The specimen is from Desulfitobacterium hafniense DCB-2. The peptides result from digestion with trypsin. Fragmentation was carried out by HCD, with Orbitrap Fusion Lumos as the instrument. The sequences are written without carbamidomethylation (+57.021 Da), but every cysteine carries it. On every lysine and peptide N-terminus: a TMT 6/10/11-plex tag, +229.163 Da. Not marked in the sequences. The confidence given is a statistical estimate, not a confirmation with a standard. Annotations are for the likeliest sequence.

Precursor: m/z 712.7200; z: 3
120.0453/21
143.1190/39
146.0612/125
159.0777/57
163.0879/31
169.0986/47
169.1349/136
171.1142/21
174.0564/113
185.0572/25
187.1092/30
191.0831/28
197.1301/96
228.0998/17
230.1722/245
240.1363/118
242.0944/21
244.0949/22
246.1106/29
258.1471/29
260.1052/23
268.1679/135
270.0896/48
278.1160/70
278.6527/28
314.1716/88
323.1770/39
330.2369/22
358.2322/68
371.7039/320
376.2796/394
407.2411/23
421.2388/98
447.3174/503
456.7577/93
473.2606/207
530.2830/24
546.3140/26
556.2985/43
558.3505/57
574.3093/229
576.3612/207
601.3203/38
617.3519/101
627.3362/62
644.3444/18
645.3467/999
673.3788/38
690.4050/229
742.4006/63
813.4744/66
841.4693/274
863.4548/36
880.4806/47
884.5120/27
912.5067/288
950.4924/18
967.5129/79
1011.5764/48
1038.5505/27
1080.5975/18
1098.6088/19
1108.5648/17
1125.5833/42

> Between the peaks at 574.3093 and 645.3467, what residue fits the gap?
Observed difference: 71.0374. Matching residue: alanine (A). Residue mass: 71.0371.

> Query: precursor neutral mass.
Multiplying (m/z − 1.00728) by 3 gives a neutral mass of 2135.138 Da.

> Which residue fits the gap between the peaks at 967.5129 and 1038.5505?
The residue mass of alanine (A) is 71.0371, which matches the gap of 71.0376.

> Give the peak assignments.
- 376.2796: y1
- 447.3174: y2
- 576.3612: y3
- 690.4050: y4
- 880.4806: y5
- 967.5129: y6
- 1038.5505: y7
- 1125.5833: y8
- 358.2322: b1
- 473.2606: b2
- 574.3093: b3
- 645.3467: b4
- 742.4006: b5
- 841.4693: b6
- 912.5067: b7
- 1011.5764: b8
- 1098.6088: b9
- 558.3505: y3-H2O
- 673.3788: y4-NH3
- 863.4548: y5-NH3
- 950.4924: y6-NH3
- 1108.5648: y8-NH3
- 556.2985: b3-H2O
- 627.3362: b4-H2O
- 1080.5975: b9-H2O
- 330.2369: a1
- 546.3140: a3
- 617.3519: a4
- 813.4744: a6
- 884.5120: a7
- 143.1190: int. VA-CO
- 159.0777: int. SA
- 169.0986: int. AP
- 169.1349: int. PV-CO
- 171.1142: int. VA
- 187.1092: int. VS
- 197.1301: int. PV
- 228.0998: int. SAS-H2O
- 240.1363: int. AVS-H2O
- 244.0949: int. NE
- 246.1106: int. SAS
- 258.1471: int. AVS
- 260.1052: int. SW(kyn)-H2O
- 268.1679: int. APV
- 278.1160: int. SW(kyn)
- 230.1722: tag ion

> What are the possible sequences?
1) QDTAPVAVSASW(kyn)NEAK 90%

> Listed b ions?
b1, b2, b3, b4, b5, b6, b7, b8 and b9.